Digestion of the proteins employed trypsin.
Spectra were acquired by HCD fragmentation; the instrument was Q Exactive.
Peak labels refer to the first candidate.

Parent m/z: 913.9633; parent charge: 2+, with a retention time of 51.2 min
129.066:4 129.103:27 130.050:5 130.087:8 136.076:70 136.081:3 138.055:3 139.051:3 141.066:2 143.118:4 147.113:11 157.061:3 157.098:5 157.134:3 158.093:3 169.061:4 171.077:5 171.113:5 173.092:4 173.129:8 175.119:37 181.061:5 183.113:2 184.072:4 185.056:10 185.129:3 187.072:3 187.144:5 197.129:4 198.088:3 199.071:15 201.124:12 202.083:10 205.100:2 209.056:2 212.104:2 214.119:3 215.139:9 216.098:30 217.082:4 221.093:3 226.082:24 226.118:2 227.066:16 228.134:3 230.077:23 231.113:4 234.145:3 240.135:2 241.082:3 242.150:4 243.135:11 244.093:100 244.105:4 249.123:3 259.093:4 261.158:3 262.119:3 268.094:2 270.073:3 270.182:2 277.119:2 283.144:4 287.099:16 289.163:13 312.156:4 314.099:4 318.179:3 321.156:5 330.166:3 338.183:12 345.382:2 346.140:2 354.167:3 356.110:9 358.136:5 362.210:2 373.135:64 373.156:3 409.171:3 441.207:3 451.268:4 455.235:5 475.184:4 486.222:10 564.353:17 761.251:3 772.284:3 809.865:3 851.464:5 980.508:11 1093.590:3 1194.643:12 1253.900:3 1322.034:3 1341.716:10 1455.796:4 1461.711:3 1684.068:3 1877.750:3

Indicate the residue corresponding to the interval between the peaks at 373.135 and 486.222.
Taking the difference yields 113.087, in agreement with leucine or isoleucine (L/I), residue mass 113.084.

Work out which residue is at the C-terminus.
It is arginine (R).

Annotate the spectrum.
{"y1": 175.119, "y2": 338.183, "y3": 451.268, "y4": 564.353, "y7": 851.464, "y8": 980.508, "y9": 1093.590, "y10": 1194.643, "y11": 1341.716, "b2": 244.093, "b3": 373.135, "b4": 486.222, "y1-NH3": 158.093, "y2-NH3": 321.156, "b2-H2O": 226.082, "b2-NH3": 227.066, "b3-NH3": 356.110, "a2": 216.098, "AT internal": 173.092, "TL-CO internal": 187.144, "TL-H2O internal": 197.129, "TD-H2O internal": 199.071, "TL internal": 215.139, "TD internal": 217.082, "FT-H2O internal": 231.113, "EE-H2O internal": 241.082, "EL internal": 243.135, "FT internal": 249.123, "EE internal": 259.093, "LF internal": 261.158, "TDL-H2O internal": 312.156, "TDL internal": 330.166, "LFT internal": 362.210, "immonium Y": 136.076}

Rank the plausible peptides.
NEELFTLEATDLLYR - almost certain, 99%

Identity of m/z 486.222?
The peak at m/z 486.222 is assigned to b4, which represents the first 4 residues (NEEL), charge 1+.